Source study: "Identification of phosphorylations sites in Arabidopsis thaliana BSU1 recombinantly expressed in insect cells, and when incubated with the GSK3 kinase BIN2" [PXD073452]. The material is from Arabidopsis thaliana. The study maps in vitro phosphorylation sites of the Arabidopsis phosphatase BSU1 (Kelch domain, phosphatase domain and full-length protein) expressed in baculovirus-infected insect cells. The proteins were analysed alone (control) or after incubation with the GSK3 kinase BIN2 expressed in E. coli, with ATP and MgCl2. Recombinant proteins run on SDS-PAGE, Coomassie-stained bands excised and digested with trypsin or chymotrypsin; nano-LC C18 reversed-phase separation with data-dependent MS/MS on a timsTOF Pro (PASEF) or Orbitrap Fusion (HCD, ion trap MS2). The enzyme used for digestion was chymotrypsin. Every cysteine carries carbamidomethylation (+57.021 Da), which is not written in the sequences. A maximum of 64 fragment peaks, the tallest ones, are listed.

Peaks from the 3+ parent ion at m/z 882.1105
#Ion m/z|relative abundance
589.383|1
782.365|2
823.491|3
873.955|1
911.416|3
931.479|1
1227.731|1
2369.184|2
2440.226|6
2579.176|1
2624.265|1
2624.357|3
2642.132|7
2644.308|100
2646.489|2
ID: PKLIHPHPPPISSSEEDYTDKAW
Assignment confidence: fairly high
Not ruled out: none
Calculated monoisotopic mass: 2643.2969 Da; Matched intensity: 89%; Measured neutral mass: 2643.310 Da
Explained peaks:
911.416 → y16 2+
589.383 → b5
823.491 → b7
1227.731 → b11
873.955 → b16 2+
931.479 → b17 2+
2369.184 → b21
2440.226 → b22
2644.308 → prec